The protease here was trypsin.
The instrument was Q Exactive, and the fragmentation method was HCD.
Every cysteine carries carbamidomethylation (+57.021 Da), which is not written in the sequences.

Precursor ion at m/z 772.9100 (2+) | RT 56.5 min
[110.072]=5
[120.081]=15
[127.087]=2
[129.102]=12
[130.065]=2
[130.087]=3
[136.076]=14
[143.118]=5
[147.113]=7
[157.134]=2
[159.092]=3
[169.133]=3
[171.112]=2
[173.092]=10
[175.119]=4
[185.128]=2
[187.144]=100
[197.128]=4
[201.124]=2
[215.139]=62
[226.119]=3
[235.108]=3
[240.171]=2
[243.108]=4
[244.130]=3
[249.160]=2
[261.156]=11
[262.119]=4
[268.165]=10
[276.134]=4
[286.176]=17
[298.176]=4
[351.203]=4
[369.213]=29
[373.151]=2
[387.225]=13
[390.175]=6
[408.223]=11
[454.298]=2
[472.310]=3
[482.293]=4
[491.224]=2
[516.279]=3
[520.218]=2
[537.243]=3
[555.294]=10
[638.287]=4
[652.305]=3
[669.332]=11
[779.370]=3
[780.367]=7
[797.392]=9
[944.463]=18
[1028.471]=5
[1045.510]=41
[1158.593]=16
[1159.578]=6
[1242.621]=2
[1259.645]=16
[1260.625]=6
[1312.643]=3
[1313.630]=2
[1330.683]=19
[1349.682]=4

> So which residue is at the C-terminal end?
Lysine (K)

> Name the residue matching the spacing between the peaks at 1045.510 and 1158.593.
Taking the difference yields 113.083, in agreement with leucine or isoleucine (L/I), residue mass 113.084.

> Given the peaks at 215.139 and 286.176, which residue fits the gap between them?
Delta = 71.037; match: alanine (A) (residue mass 71.037).

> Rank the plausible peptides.
TLATITFQNFFNK
Reliability: very high

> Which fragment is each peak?
187.144 a2; 215.139 b2; 1045.510 y8; 369.213 b4-H2O; 1330.683 y11; 944.463 y7; 286.176 b3; 1259.645 y10; 1158.593 y9; 120.081 F immonium; 387.225 b4; 129.102 y1-H2O; 669.332 y5; 261.156 y2; 408.223 y3; 268.165 b3-H2O; 173.092 int AT; 555.294 y4; 797.392 y6; 780.367 y6-NH3; 147.113 y1; 390.175 int FQN; 262.119 int NF; 276.134 int FQ; 197.128 b2-H2O; 482.293 b5-H2O; 243.108 int QN; 537.243 int FQNF; 130.087 y1-NH3; 652.305 y5-NH3; 244.130 y2-NH3; 185.128 int LA; 491.224 int TFQN; 1242.621 y10-NH3; 157.134 int LA-CO

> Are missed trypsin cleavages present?
Count: 0.

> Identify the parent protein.
Protein translocase subunit SecA (secA, B0MH00, Anaerostipes caccae), residues 371 to 383.

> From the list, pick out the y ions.
y1, y2, y3, y4, y5, y6, y7, y8, y9, y10 and y11.

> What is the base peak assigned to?
The peak at m/z 187.144 is a2: the first 2 residues (TL), charge 1+, minus CO.